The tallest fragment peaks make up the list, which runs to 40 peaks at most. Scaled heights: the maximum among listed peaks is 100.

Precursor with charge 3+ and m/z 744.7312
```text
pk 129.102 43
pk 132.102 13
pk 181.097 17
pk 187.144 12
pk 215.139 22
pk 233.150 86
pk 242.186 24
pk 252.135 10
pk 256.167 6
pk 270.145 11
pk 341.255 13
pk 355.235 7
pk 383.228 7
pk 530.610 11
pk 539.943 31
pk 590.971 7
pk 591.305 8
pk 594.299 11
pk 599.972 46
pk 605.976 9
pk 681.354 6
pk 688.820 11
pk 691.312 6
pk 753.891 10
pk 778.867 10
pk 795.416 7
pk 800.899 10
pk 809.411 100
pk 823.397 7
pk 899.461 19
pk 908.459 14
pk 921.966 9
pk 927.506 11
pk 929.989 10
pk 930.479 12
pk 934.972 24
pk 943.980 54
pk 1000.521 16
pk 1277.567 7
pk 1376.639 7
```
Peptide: LKVYAGASHPHEAQQPTAITL
Assignment confidence: 0.99
Formula: C100H158N28O30
Precursor error: +0.9 ppm
Bonds covered: 9 of 20
Source protein: Large ribosomal subunit protein uL13 (rplM, B2URH4)
Protein positions: 122-142
Order not fixed by the main ion series: L1-K2, Y4-H9, P10-A13, P16-T17
Annotation:
b15++	809.411
y2+	233.150
b18++	943.980
b18-H2O++	934.972
b2+	242.186
y2-H2O+	215.139
b17-H2O++	899.461
b19++	1000.521
b17++	908.459
b3+	341.255
y1+	132.102
PTA internal	270.145
b9+	927.506
PTA-H2O internal	252.135
PTAI internal	383.228
PHEAQQ internal	691.312
b13++	681.354

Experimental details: The sample originates from Akkermansia muciniphila ATCC BAA-835. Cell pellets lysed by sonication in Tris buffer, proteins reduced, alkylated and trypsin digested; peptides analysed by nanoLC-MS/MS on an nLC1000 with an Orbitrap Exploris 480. Peptides were generated by digestion with trypsin. Measured on Orbitrap Exploris 480 (HCD).